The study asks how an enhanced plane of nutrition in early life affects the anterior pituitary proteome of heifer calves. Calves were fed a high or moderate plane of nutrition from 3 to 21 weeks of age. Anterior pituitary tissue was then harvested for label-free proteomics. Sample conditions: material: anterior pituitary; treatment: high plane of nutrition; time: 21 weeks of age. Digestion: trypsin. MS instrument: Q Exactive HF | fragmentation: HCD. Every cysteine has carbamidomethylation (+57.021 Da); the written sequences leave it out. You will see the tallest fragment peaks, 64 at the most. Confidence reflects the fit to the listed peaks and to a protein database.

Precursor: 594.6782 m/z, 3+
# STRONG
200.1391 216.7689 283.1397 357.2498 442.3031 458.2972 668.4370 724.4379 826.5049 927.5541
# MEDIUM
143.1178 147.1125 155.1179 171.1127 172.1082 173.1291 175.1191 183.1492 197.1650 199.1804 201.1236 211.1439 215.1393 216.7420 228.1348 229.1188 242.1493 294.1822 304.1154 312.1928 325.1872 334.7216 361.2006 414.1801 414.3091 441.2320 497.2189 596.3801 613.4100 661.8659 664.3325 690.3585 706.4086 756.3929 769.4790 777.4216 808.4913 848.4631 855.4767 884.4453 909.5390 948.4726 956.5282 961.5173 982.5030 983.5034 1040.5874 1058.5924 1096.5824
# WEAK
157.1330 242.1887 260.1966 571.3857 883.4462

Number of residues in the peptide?
It contains 17 residues.

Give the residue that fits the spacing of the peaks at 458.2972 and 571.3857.
The distance between the peaks is 113.0885, which fits the residue mass of leucine or isoleucine (L/I), 113.0841.

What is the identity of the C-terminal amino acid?
The residue is lysine (K).

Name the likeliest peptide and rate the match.
#1 KISLPGQMTGTPITPLK	firm, 99%

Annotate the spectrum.
y1: 147.1125
internal IS-CO: 173.1291
internal LP-CO: 183.1492
internal IS: 201.1236
internal LP: 211.1439
internal IT: 215.1393
b2: 242.1887
y2: 260.1966
internal PGQ: 283.1397
b3-NH3: 312.1928
y6²⁺: 334.7216
y3: 357.2498
internal PGQM: 414.1801
a4: 414.3091
b4: 442.3031
y4: 458.2972
y5: 571.3857
b6: 596.3801
y13-H2O²⁺: 661.8659
y6: 668.4370
b7: 724.4379
y7: 769.4790
y8-H2O: 808.4913
y8: 826.5049
b8: 855.4767
y9-H2O: 909.5390
y9: 927.5541
b9: 956.5282
y10-H2O: 1040.5874
y10: 1058.5924
b11-H2O: 1096.5824

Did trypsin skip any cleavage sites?
The peptide has 1, after K1.

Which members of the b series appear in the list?
b2, b4, b6, b7, b8 and b9.

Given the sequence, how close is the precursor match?
m/z calculated: 594.6780. Resulting error: +0.4 ppm.

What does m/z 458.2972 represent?
The ion at m/z 458.2972 is y4, corresponding to the last 4 residues (TPLK), charge 1+.